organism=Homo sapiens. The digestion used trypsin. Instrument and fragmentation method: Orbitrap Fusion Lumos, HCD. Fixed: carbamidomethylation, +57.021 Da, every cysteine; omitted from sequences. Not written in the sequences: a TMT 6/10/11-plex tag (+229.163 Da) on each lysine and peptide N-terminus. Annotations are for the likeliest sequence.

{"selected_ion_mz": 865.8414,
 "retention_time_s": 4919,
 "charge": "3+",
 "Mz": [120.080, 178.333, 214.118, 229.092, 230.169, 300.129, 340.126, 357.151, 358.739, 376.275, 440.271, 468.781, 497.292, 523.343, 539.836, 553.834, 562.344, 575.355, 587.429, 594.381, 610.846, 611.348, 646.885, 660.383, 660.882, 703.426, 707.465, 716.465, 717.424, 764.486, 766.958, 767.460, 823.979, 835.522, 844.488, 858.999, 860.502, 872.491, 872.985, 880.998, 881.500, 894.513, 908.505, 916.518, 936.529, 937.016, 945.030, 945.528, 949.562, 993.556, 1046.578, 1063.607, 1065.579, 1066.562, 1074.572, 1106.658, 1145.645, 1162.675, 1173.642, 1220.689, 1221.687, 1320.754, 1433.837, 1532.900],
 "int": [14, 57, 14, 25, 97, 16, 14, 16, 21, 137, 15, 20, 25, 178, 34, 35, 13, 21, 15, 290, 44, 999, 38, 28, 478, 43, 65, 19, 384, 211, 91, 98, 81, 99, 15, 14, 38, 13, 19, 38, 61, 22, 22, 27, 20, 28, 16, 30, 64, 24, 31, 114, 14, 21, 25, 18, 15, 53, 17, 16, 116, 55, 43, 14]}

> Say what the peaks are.
mz,ion
376.275,y1 +K
523.343,y2 +F
594.381,y3 +A
707.465,y4 +I
764.486,y5 +G
835.522,y6 +A
949.562,y7 +N
1063.607,y8 +N
1162.675,y9 +V
858.999,y15++
587.429,b1 +K
716.465,b2 +E
358.739,b2++
440.271,b3++ +Y
468.781,b4++ +G
497.292,b5++ +G
1106.658,b6 +L
553.834,b6++
1221.687,b7 +D
611.348,b7++
1320.754,b8 +V
660.882,b8++
1433.837,b9 +L
717.424,b9++
1532.900,b10 +V
766.958,b10++
823.979,b11++ +N
880.998,b12++ +N
916.518,b13++ +A
945.030,b14++ +G
1046.578,y8-NH3
1145.645,y9-NH3
872.491,b12-NH3++
214.118,int. VN
229.092,int. NN
300.129,int. NNA
357.151,int. NNAG
120.080,immonium F
230.169,intact tag
767.460,b10++ M+1
872.985,b12-NH3++ M+1
881.500,b12++ M+1
945.528,b14++ M+1

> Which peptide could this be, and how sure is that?
KEYGGLDVLVNNAGIAFK, 99%

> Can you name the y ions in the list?
y1, y2, y3, y4, y5, y6, y7, y8, y9 and y15.

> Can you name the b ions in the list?
b1, b2, b3, b4, b5, b6, b7, b8, b9, b10, b11, b12, b13 and b14.

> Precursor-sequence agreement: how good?
Theoretical m/z = 865.8420, thus error = -0.6 ppm.

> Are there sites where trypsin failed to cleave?
1: after K1.